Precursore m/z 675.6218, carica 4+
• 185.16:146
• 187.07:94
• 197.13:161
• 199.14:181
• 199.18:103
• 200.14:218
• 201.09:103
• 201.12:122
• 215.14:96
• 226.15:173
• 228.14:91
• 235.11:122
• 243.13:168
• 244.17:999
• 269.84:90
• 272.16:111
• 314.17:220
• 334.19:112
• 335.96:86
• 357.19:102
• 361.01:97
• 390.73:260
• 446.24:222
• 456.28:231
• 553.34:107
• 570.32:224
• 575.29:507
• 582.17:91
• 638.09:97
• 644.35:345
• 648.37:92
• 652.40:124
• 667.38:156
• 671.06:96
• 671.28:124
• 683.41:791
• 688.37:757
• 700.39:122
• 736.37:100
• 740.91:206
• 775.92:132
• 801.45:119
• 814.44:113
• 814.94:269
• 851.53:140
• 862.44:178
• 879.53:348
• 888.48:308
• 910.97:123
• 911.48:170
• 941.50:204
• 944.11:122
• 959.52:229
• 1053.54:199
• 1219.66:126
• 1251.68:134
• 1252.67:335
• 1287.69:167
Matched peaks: 244.17 y2 | 446.24 y4 | 575.29 y5 | 688.37 y6 | 801.45 y7 | 888.48 y8 | 959.52 y9 | 1219.66 y11 | 910.97 y17 2+ | 228.14 b2 | 570.32 b5 | 683.41 b6 | 390.73 b7 2+ | 879.53 b8 | 740.91 b14 2+ | 814.44 b15 2+ | 226.15 y2-H2O | 941.50 y9-H2O | 200.14 a2 | 197.13 int(PV) | 199.14 int(VV) | 201.09 int(EA) | 201.12 int(SL) | 215.14 int(IE-CO) | 243.13 int(IE) | 272.16 int(LAS) | 314.17 int(IEA) | 456.28 int(IKVD) | 911.48 y17 2+ isotope
First choice: NIKVDLPVVGDSKDFLASLIEAMPK (0.99)
PTMs: none
Formula: C122H203N29O37S
Precursor error: -1.3 ppm
Backbone bonds with an ion: 14 of 24
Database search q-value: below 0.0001
Protein: Acetolactate synthase (ilvB, Q8KER5)
Precursor neutral mass: 2698.458 Da
Stretches of unproven order: N1-I2, K3-D5, V9-D14, A22-M23, P24-K25

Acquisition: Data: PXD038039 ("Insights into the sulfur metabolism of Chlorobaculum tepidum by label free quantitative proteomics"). Origin (species): Chlorobaculum tepidum TLS. Recorded for this sample: material: whole cell lysate; time: 20 hours post incubation. Cleaved with trypsin. Fragmentation was carried out by HCD.